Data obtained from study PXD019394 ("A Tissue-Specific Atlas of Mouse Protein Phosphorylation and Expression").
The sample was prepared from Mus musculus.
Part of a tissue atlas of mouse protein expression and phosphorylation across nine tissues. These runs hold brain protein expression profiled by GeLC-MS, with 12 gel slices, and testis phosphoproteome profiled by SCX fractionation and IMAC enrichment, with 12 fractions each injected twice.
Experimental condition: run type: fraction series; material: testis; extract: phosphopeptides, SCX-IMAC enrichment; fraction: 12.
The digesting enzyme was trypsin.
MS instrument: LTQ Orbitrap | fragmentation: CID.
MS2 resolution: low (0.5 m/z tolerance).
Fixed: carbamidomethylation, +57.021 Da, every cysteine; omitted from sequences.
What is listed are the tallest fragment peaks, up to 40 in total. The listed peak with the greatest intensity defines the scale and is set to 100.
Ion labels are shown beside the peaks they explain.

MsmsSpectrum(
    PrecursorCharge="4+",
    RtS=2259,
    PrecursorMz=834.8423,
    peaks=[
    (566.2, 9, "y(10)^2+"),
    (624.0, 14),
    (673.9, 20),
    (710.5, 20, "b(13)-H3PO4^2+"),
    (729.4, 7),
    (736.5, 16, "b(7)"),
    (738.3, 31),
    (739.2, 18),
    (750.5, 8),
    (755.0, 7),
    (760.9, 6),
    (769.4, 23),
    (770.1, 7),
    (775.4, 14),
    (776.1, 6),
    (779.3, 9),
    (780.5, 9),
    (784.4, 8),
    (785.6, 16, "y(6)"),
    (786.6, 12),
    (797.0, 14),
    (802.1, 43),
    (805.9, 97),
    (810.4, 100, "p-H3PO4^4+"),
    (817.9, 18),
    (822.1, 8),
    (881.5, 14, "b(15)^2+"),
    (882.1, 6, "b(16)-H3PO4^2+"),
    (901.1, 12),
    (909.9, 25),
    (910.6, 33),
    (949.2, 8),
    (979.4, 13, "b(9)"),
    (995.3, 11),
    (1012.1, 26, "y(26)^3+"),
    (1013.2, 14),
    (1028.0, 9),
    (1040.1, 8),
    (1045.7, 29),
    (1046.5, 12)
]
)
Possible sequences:
1) SNTTCDGDKES[+79.9663]EIEDVETDSGNSPEDLRR picked at isotope +1 [low, 45%]
2) S[+79.9663]NTTCDGDKESEIEDVETDSGNSPEDLRR picked at isotope +1 [very low, 25%]
3) SNT[+79.9663]TCDGDKESEIEDVETDSGNSPEDLRR picked at isotope +1 [very low, 5%]
4) SNTT[+79.9663]CDGDKESEIEDVETDSGNSPEDLRR picked at isotope +1 [very low, 5%]
Source protein: Mesoderm induction early response protein 3 (Mier3, Q3UHF3) | Position in protein: 146-174 | Taxon: Mus musculus | Neutral mass: 3335.340 Da (M+1 peak)